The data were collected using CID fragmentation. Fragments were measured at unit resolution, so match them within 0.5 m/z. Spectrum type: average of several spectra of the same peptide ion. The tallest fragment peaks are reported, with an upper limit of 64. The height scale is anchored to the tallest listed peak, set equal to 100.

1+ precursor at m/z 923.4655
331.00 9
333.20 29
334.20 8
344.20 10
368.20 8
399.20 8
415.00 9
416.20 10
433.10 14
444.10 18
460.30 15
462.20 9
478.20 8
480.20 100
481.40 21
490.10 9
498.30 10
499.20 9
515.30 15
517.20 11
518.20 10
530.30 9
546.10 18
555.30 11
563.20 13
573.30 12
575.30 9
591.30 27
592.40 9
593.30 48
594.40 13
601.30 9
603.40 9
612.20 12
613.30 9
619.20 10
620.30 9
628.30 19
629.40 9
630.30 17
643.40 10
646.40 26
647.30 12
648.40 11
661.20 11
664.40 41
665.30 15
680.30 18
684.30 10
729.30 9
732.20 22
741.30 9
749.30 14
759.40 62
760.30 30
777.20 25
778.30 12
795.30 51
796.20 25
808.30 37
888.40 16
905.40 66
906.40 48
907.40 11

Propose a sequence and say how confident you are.
GAMALFGEK (very strong)

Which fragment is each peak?
333.20 y3
480.20 y4
593.30 y5
664.40 y6
795.30 y7
331.00 b4
444.10 b5
591.30 b6
462.20 y4-H2O
575.30 y5-H2O
573.30 b6-H2O
630.30 b7-H2O
759.40 b8-H2O
416.20 a5
749.30 a8
905.40 parent-H2O
481.40 y4 isotope
592.40 b6 isotope
594.40 y5 isotope
665.30 y6 isotope
760.30 b8-H2O isotope
796.20 y7 isotope

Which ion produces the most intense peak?
m/z 480.20 corresponds to y4, i.e. the last 4 residues (FGEK), charge 1+.

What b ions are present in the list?
b4, b5 and b6.

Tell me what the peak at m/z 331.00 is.
At m/z 331.00 the ion is b4, which denotes the first 4 residues (GAMA), charge 1+.

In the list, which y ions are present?
y3, y4, y5, y6 and y7.